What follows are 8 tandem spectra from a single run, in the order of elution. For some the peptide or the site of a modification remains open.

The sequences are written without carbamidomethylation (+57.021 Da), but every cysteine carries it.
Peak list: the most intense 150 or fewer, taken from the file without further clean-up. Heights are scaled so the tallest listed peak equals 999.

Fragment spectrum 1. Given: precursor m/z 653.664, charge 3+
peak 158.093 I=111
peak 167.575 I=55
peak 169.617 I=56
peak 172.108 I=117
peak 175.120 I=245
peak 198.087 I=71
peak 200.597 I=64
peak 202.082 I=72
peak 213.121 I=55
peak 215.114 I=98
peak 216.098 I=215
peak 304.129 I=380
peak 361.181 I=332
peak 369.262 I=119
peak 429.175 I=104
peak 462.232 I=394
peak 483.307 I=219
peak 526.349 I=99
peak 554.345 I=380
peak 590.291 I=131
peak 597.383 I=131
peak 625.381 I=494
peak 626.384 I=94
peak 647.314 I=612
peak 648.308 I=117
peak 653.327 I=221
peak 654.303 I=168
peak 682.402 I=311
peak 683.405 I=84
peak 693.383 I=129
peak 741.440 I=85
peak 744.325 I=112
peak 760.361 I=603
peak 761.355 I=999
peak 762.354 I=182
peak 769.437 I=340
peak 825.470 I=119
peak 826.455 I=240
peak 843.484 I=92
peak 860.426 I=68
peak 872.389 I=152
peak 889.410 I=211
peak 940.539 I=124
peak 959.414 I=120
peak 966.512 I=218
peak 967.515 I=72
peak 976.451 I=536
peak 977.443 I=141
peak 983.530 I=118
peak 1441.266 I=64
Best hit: RLVNAAGSGRSQNGQTGER selected as M+1
Certainty: 55%
Other contenders: RLVNAAGSGRSQ[Deamidated]NGQTGER [20%]; RLVNAAGSGRSQN[Deamidated]GQTGER [15%]
What each peak is (first sequence): y1-NH3 = 158.09, y1 = 175.12, SQ-H2O internal = 198.09, GSG internal = 202.08, SQ internal = 216.10, y3 = 361.18, b3 = 369.26, y4 = 462.23, b4 = 483.31, a5 = 526.35, b5 = 554.35, y5 = 590.29, a6 = 597.38, b6 = 625.38, b6 M+1 = 626.38, y6 = 647.31, b7 = 682.40, b7 M+1 = 683.41, a8 = 741.44, y7-NH3 = 744.33, y7 = 761.36, y7 M+1 = 762.35, b8 = 769.44, b9 = 826.46, y8-NH3 = 872.39, y8 = 889.41, y9-NH3 = 959.41, y9 = 976.45

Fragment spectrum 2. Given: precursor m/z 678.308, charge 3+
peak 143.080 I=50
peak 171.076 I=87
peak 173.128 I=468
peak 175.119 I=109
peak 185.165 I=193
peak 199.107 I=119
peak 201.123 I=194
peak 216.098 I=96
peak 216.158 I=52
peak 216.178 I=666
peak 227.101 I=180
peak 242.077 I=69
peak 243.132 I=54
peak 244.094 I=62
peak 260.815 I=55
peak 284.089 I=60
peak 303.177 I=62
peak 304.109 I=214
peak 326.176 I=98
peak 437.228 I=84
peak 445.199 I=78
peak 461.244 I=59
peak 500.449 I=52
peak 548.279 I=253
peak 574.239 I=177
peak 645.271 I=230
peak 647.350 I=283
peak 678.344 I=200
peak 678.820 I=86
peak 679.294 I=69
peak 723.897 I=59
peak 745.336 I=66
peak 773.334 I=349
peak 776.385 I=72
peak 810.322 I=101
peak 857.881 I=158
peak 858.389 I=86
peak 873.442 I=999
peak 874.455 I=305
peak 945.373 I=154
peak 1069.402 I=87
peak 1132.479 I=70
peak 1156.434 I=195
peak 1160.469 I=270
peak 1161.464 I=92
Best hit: RCQEAQN[Deamidated]GSQPEVSASQR
Certainty: 90%
Modifications: deamidation on N7 | Monoisotopic mass: 2031.9028 Da
What each peak is: y1 = 175.12, PE-CO internal = 199.11, SQ internal = 216.10, PE internal = 227.10, QN[Deamidated] internal = 244.09, y2 = 303.18, y8^2 = 437.23, b3 = 445.20, y4 = 461.24, y5 = 548.28, b4 = 574.24, b5 = 645.27, y6 = 647.35, a6 = 745.34, b6 = 773.33, y7 = 776.39, y8 = 873.44, b8 = 945.37, a10 = 1132.48, b10 = 1160.47, b10 M+1 = 1161.46

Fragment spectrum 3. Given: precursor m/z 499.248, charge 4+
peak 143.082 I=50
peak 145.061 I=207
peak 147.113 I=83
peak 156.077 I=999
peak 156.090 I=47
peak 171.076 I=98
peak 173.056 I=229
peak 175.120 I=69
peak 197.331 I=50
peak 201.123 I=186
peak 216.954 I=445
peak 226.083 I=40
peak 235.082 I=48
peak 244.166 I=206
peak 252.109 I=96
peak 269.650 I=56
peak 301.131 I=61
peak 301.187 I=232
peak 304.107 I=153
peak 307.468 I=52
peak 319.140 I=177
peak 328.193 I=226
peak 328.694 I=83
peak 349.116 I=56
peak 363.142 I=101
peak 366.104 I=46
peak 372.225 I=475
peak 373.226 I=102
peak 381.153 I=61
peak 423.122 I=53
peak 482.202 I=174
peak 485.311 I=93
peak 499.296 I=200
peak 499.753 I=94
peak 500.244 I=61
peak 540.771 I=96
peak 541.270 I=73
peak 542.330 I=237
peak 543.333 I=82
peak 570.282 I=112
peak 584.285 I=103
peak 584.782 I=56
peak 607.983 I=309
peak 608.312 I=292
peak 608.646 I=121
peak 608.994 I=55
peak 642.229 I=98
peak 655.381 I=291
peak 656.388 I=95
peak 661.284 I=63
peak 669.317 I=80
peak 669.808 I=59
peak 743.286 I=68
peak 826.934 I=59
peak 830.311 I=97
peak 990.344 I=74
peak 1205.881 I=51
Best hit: GDP[Oxidation]GPRGERGEAGSP[Oxidation]GIAGPK
Certainty: 30%
What each peak is: P[Oxidation]G-CO internal = 143.08, a2 = 145.06, y1 = 147.11, P[Oxidation]G internal = 171.08, b2 = 173.06, y2 = 244.17, y3 = 301.19, y7^2 = 328.19, y7^2 M+1 = 328.69, y4 = 372.23, y4 M+1 = 373.23, y5 = 485.31, y6 = 542.33, y6 M+1 = 543.33, b19^3 = 584.29, y19^3 = 607.98, y19^3 M+1 = 608.31, y19^3 M+2 = 608.65, y7 = 655.38, y7 M+1 = 656.39

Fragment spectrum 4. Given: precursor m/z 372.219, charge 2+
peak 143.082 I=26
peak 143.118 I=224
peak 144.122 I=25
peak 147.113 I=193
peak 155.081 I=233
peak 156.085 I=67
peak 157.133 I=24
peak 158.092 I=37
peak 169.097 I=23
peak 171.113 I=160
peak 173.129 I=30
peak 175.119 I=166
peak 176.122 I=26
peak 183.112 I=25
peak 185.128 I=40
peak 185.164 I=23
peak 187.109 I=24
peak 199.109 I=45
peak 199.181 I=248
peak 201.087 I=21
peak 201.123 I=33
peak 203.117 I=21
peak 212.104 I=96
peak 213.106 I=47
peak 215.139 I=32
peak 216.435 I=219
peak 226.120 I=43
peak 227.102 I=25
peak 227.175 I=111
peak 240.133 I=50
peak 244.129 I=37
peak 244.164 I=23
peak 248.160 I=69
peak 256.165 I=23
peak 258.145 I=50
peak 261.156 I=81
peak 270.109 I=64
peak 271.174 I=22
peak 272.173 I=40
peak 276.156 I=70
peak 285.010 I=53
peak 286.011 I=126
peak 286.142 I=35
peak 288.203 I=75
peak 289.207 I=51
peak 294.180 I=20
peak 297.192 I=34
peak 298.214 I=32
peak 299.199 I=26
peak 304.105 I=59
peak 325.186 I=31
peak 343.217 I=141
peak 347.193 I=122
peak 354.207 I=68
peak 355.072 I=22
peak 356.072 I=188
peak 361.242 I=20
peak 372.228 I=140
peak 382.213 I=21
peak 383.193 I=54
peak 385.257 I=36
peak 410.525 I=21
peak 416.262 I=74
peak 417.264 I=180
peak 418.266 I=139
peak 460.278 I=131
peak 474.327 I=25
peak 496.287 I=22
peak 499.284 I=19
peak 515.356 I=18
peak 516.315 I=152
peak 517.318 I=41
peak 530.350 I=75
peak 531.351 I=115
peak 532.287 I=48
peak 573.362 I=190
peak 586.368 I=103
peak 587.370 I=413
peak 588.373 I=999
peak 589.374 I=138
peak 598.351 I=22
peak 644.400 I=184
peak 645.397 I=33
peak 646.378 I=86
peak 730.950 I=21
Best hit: PGDLITK
Certainty: 80%
What each peak is: y1 = 147.11, b2 = 155.08, b2 M+1 = 156.09, y2 = 248.16, b3 = 270.11, y3 = 361.24, b4 = 383.19, y4 = 474.33, y6 = 646.38

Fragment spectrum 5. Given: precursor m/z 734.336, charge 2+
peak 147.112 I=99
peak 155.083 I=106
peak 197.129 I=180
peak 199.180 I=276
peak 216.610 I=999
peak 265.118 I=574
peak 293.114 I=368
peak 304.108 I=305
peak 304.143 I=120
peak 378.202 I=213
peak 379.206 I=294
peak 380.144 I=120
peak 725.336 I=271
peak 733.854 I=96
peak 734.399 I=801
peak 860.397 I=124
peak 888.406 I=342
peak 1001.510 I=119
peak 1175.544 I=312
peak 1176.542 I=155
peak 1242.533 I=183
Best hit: YESSLYSQEYAK
Certainty: 99%
Modifications: none | Monoisotopic mass: 1466.6565 Da
What each peak is: y1 = 147.11, a2 = 265.12, b2 = 293.11, b3 = 380.14, y6 = 725.34, y7 = 888.41, y8 = 1001.51, y10 = 1175.54, y10 M+1 = 1176.54

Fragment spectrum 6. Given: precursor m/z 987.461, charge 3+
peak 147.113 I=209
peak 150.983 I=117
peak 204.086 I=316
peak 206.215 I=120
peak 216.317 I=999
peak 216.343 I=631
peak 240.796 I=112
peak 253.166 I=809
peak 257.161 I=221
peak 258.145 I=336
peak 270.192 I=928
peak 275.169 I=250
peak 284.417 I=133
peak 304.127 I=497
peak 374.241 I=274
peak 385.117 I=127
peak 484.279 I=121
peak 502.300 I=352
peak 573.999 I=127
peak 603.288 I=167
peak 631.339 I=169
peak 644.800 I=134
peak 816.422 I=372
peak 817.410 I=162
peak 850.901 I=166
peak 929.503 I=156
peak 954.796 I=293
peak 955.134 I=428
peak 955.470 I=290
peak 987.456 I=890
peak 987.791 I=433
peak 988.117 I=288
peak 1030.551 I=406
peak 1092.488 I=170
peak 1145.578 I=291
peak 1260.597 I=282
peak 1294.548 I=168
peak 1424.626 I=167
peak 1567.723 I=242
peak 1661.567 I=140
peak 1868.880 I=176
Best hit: LRPSRS[Phospho]AEDLTSGSYDDTLNAEQVQK
Certainty: 35%
Other contenders: LRPS[Phospho]RSAEDLTSGSYDDTLNAEQVQK [25%]
What each peak is (first sequence): y1 = 147.11, b2-NH3 = 253.17, y2-H2O = 257.16, y2-NH3 = 258.15, b2 = 270.19, y2 = 275.17, y3 = 374.24, y4 = 502.30, b10^2 = 603.29, y5 = 631.34, b11-H2O^2 = 644.80, y7 = 816.42, y8 = 929.50, precursor-H3PO4^3 = 954.80, precursor-H3PO4^3 M+1 = 955.13, precursor-H3PO4^3 M+2 = 955.47, precursor^3 = 987.46, precursor^3 M+1 = 987.79, precursor^3 M+2 = 988.12, y9 = 1030.55, b9 = 1092.49, y10 = 1145.58, y11 = 1260.60, y14 = 1567.72, y17 = 1868.88

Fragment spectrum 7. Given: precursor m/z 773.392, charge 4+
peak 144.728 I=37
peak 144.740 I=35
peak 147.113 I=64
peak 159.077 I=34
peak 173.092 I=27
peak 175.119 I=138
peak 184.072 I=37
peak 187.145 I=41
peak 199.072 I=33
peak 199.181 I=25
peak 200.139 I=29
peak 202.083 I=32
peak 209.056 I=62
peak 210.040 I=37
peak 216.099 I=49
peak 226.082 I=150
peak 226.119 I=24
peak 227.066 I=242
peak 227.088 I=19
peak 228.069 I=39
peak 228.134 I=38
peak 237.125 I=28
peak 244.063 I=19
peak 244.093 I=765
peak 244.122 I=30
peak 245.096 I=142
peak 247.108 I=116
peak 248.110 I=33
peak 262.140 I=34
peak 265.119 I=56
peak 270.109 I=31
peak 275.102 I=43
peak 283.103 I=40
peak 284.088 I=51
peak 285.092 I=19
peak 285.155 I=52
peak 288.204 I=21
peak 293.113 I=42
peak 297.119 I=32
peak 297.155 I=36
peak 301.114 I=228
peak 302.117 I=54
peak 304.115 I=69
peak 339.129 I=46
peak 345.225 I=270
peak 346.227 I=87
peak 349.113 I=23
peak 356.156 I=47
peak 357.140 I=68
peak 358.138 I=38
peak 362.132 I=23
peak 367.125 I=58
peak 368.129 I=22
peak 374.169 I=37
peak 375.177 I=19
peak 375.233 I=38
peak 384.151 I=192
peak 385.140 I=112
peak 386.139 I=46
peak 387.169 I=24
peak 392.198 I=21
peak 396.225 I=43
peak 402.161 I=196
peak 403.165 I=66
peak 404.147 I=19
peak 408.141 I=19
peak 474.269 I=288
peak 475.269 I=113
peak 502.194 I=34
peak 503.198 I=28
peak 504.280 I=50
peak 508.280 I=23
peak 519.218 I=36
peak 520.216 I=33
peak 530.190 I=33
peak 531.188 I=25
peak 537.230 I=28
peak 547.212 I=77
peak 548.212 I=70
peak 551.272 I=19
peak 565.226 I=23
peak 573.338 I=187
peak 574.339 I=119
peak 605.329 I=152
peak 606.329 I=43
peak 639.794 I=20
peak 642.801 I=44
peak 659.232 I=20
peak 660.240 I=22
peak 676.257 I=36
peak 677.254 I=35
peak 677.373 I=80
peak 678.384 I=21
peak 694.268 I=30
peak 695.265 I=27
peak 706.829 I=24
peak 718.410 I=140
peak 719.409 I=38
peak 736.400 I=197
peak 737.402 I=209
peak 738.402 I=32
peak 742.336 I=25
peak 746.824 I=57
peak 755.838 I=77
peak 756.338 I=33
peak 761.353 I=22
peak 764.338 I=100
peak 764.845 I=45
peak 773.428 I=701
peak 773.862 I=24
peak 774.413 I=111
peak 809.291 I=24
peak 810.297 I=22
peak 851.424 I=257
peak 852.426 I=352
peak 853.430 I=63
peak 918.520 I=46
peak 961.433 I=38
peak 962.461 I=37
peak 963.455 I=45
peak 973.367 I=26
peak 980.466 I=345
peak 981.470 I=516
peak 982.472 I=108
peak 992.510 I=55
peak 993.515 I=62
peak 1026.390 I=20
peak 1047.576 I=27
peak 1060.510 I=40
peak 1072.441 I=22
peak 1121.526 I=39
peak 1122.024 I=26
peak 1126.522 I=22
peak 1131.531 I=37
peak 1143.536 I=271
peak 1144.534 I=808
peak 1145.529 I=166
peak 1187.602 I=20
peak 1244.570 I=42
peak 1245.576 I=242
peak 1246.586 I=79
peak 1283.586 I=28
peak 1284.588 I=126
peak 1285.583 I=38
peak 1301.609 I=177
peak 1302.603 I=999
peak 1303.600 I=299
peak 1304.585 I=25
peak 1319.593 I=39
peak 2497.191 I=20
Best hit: RPASPPAPGGSQQRPEEETAESLLTETVR
Certainty: 90%
Modifications: none | Monoisotopic mass: 3089.5378 Da
What each peak is: y1 = 175.12, y3 = 375.23, y4 = 504.28, y5 = 605.33, y5 M+1 = 606.33, b7 = 677.37, y6 = 718.41, y6 M+1 = 719.41, y15^2 = 852.43, y8 = 918.52, y9 = 1047.58, b22-H2O^2 = 1121.53, b22-H2O^2 M+1 = 1122.02

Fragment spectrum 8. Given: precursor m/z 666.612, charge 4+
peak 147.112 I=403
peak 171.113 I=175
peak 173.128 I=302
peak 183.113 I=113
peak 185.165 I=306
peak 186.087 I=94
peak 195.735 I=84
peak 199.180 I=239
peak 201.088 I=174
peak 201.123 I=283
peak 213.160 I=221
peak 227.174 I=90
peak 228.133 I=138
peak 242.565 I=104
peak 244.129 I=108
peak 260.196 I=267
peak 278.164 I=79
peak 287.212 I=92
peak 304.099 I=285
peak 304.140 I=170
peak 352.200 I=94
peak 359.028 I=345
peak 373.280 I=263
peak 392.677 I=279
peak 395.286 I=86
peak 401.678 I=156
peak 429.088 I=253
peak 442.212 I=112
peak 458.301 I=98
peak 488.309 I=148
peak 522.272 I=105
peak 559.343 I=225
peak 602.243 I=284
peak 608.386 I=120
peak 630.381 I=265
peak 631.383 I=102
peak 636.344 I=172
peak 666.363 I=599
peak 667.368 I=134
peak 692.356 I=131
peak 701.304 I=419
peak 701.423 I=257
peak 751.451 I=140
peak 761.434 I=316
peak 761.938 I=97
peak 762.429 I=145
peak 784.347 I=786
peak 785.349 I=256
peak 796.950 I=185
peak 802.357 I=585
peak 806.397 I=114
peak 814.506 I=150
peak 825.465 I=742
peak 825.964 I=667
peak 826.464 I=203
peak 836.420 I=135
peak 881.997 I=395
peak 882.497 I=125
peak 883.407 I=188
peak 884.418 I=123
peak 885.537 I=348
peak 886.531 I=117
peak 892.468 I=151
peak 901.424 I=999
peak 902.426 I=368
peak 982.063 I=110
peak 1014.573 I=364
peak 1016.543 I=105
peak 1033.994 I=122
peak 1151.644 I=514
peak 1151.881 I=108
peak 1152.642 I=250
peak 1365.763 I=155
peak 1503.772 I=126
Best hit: N[Deamidated]KDDQVTVIGAGVTLHEALAAADLLK
Certainty: 95%
Modifications: deamidation on N1 | Monoisotopic mass: 2662.4178 Da
What each peak is: y1 = 147.11, IG internal = 171.11, VT-CO internal = 173.13, VT-H2O internal = 183.11, VI-CO internal = 185.17, GAG internal = 186.09, LL-CO internal = 199.18, EA internal = 201.09, VT internal = 201.12, VI internal = 213.16, LL internal = 227.17, QV internal = 228.13, b2 = 244.13, y2 = 260.20, y3 = 373.28, b7-H2O^2 = 392.68, b7^2 = 401.68, b8-H2O^2 = 442.21, y4 = 488.31, y5 = 559.34, b5 = 602.24, y6 = 630.38, y6 M+1 = 631.38, b6 = 701.30, y7 = 701.42, y15^2 = 761.43, y15^2 M+1 = 761.94, b7-H2O = 784.35, b7-H2O M+1 = 785.35, y16^2 = 796.95, b7 = 802.36, y8 = 814.51, y17^2 = 825.47, y17^2 M+1 = 825.96, y17^2 M+2 = 826.46, y18^2 = 882.00, y18^2 M+1 = 882.50, b8-H2O = 883.41, b8-H2O M+1 = 884.42, y9 = 885.54, b8 = 901.42, b8 M+1 = 902.43, y20^2 = 982.06, y10 = 1014.57, y11 = 1151.64, y11 M+1 = 1152.64, y13 = 1365.76

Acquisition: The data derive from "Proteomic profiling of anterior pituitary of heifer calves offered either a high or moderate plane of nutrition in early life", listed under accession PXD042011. Biological source: Bos taurus. The study asks how an enhanced plane of nutrition in early life affects the anterior pituitary proteome of heifer calves. Calves were fed a high or moderate plane of nutrition from 3 to 21 weeks of age. Anterior pituitary tissue was then harvested for label-free proteomics. The sample: material: anterior pituitary; time: 21 weeks of age. Digestion: trypsin. Spectra were acquired by HCD fragmentation; the instrument was Q Exactive HF.